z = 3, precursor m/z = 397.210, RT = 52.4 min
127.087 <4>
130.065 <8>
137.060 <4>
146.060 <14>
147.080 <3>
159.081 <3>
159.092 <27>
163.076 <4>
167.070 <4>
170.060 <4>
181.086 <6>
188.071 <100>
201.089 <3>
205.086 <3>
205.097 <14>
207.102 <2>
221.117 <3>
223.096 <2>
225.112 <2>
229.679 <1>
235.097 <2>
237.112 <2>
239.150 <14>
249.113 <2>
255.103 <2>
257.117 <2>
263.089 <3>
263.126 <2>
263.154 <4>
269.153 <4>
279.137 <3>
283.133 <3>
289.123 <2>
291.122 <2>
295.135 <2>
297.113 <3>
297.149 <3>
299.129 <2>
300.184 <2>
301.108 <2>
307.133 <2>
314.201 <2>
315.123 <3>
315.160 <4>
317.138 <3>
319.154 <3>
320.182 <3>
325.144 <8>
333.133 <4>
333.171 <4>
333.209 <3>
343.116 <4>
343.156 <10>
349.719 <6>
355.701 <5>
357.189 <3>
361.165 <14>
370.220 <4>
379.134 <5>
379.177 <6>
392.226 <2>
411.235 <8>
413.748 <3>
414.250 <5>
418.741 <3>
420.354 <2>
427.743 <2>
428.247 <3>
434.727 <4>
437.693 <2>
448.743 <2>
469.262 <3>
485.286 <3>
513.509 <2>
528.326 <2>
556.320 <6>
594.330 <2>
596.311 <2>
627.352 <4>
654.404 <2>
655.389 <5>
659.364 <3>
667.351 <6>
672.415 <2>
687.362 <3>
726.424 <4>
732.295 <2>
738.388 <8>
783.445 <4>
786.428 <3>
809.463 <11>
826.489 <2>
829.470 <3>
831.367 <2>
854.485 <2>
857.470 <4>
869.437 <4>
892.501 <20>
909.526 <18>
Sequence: AERKAVQAMW [90%]
Share of listed intensity explained: 15%
Bond coverage: 8 of 9
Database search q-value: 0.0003
Source protein: Cytoglobin (CYGB, Q8WWM9)
Protein positions: 22-31
Organism: Homo sapiens
Identified fragments: Imm-W at 159.092; y1 at 205.097; b5 at 556.320; b6 at 655.389; b7 at 783.445; b3 at 357.189; b8-H2O 2+ at 418.741; b4 at 485.286; b2 at 201.089; b7 2+ at 392.226; a8 at 826.489; b8 2+ at 427.743; a5 at 528.326; b8 at 854.485

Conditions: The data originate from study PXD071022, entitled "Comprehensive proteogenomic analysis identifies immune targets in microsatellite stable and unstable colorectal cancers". The sample under study is from Homo sapiens. Sample conditions: material: primary tumor tissue (large intestine); clinical group: colorectal adenocarcinoma; extract: HLA class I peptides (W6/32 immunoprecipitation). The peptides were not produced by a protease digestion step. Instrument | Orbitrap Ascend.